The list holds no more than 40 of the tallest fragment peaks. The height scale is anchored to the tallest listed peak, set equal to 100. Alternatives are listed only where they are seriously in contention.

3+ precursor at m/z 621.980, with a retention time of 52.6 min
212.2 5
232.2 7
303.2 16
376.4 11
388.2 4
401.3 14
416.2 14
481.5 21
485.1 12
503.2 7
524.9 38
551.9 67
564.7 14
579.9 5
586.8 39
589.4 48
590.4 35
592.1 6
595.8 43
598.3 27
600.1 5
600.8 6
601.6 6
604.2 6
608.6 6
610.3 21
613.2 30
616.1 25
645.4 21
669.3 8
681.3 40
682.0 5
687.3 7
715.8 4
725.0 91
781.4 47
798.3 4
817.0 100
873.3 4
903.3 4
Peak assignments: 376.4 -> y(1) +K(+229.16) | 645.4 -> y(4) +PGD | 401.3 -> y(5)^2+ +R | 481.5 -> y(6)^2+ +C(+57.02) | 524.9 -> y(7)^2+ +S | 589.4 -> y(8)^2+ +E | 681.3 -> y(10)^2+ +IA | 725.0 -> y(11)^2+ +S | 781.4 -> y(12)^2+ +L | 817.0 -> y(13)^2+ +A | 232.2 -> b(2) +AC(+57.02) | 303.2 -> b(3) +A | 416.2 -> b(4) +L | 503.2 -> b(5) +S | 903.3 -> b(9) | 610.3 -> b(11)^2+ +C(+57.02)R | 485.1 -> b(5)-18 | 798.3 -> b(8)-18 | 388.2 -> a(4) | 598.3 -> b(6)-18 or y(14)^3+
Likeliest peptide: AC(+57.02)ALSIAESC(+57.02)RPGDK(+229.16)
Estimated confidence: confident, 99%
Competing matches: -
Formula: C73[13C]4H131N22[15N]O26S2
Monoisotopic mass: 1862.9182 Da
Cleavages seen: 10 of 14
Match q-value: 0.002
Neutral mass: 1862.918 Da
Stretches of unproven order: A1-C2, I6-A7, P12-D14

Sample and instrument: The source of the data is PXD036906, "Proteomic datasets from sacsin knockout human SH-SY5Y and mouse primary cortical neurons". The sample was taken from Mus musculus. Lysates acetone precipitated, reduced, alkylated, trypsin digested, TMT labelled and mixed, high pH reversed-phase fractionated into 24 concatenated fractions; nanoLC C18 on Orbitrap Fusion Lumos in SPS-MS3 mode. Digestion: trypsin. Note that fragmentation was by CID. The fragment scans are low resolution (about ±0.5 m/z).